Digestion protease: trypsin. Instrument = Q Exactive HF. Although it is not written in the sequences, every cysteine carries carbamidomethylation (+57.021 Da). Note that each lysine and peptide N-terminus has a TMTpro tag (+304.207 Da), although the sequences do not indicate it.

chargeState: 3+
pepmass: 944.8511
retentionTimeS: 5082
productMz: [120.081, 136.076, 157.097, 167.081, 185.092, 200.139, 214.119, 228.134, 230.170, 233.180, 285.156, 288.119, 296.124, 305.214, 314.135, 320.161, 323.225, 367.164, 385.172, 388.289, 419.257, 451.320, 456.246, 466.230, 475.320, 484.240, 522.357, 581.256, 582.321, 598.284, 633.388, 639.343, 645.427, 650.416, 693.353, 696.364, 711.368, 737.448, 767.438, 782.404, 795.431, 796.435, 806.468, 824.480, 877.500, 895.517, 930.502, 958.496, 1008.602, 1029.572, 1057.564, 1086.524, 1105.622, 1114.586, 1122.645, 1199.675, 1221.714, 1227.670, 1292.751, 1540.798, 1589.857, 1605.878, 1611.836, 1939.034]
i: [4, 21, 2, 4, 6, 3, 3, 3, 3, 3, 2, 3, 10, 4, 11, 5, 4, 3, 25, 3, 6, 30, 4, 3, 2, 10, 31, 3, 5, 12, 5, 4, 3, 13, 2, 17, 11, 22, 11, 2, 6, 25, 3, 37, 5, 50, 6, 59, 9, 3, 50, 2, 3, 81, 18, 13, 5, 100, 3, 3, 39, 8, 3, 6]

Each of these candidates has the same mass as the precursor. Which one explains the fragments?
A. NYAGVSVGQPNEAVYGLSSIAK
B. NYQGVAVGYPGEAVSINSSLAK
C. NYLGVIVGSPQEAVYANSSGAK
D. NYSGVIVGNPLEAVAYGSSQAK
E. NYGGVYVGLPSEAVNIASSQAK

NYGGVYVGLPSEAVNIASSQAK, candidate E. Matched b and y fragment ions: 4 for A, 4 for B, 4 for C, 7 for D and 22 for E.

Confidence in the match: high, 99%
Peak assignments: {"y1+": 451.320, "y2+": 522.357, "y3+": 650.416, "y4+": 737.448, "y5+": 824.480, "y6+": 895.517, "y7+": 1008.602, "y8+": 1122.645, "y9+": 1221.714, "y10+": 1292.751, "y13+": 1605.878, "b1+": 419.257, "b2+": 582.321, "b3+": 639.343, "b4+": 696.364, "b5+": 795.431, "b6+": 958.496, "b7+": 1057.564, "b8+": 1114.586, "b9+": 1227.670, "b12+": 1540.798, "b13+": 1611.836, "y3-NH3+": 633.388, "y5-H2O+": 806.468, "y6-H2O+": 877.500, "y8-NH3+": 1105.622, "a5+": 767.438, "a6+": 930.502, "a7+": 1029.572, "a9+": 1199.675, "int. GV": 157.097, "int. PS-H2O": 167.081, "int. PS": 185.092, "int. NI-CO": 200.139, "int. VN": 214.119, "int. NI": 228.134, "int. AVN": 285.156, "int. SEA": 288.119, "int. PSE-H2O": 296.124, "int. PSE": 314.135, "int. GVY": 320.161, "int. PSEA": 385.172, "int. PSEAV": 484.240, "int. PSEAVN": 598.284, "Imm-Y": 136.076, "intact tag": 305.214}